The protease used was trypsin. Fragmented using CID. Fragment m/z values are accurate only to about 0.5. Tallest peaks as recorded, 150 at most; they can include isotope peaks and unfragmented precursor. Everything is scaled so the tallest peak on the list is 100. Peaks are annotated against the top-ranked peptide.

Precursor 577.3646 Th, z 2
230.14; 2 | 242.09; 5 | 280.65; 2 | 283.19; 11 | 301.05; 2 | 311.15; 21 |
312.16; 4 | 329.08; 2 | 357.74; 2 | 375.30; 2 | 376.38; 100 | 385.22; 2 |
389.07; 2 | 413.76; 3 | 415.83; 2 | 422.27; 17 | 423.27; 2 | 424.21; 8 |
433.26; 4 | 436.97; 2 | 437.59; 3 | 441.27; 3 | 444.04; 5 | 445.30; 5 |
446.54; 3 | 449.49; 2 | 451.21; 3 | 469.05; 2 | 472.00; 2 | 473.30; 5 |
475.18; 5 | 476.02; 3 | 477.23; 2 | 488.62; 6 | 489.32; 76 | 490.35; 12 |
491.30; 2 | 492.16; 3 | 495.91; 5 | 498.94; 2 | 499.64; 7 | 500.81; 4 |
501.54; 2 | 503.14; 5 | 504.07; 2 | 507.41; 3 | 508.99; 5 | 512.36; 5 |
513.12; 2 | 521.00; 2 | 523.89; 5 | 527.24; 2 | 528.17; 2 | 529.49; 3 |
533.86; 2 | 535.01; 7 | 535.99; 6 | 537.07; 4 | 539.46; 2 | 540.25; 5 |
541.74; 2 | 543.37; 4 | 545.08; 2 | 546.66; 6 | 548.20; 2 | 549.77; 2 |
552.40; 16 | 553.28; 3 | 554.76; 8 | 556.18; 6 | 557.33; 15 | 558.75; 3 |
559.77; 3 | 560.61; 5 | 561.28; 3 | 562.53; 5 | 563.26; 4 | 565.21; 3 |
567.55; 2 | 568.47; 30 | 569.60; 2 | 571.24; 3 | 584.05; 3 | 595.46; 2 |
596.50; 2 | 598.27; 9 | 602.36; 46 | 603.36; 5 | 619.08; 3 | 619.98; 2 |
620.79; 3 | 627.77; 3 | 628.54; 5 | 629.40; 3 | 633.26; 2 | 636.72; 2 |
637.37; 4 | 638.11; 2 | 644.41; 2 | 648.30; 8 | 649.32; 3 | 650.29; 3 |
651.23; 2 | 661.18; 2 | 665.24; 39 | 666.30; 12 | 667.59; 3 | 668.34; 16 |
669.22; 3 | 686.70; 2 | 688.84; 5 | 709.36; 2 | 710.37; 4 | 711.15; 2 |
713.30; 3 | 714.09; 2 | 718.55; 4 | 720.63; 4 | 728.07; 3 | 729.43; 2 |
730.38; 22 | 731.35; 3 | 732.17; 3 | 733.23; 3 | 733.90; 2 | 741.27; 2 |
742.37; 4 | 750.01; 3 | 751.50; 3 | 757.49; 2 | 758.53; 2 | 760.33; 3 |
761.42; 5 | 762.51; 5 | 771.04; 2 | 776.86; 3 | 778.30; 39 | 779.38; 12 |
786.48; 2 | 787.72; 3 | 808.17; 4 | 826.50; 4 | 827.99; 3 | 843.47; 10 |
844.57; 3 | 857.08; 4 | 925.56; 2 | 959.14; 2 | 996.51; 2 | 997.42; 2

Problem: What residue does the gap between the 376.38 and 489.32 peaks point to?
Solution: Gap: 112.94 | Match: leucine or isoleucine (L/I) | Residue mass: 113.08

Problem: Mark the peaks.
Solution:
- 283.19: a2
- 311.15: b2
- 376.38: y1
- 422.27: y5^2
- 424.21: b3
- 489.32: y2
- 490.35: y2 isotope
- 552.40: b4
- 553.28: b4 isotope
- 568.47: precursor-H2O^2
- 602.36: y3
- 603.36: y3 isotope
- 648.30: b5-NH3
- 649.32: b5-NH3 isotope
- 665.24: b5
- 666.30: b5 isotope
- 730.38: y4
- 731.35: y4 isotope
- 778.30: b6
- 779.38: b6 isotope
- 843.47: y5
- 844.57: y5 isotope

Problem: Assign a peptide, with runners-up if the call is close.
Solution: YFLQLLK[+229.1629]
Confidence in the match: confident, 99%

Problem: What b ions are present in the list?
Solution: b2, b3, b4, b5 and b6.

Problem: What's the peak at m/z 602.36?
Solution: Ion y3 is the peak at m/z 602.36: the last 3 residues (LLK), charge 1+.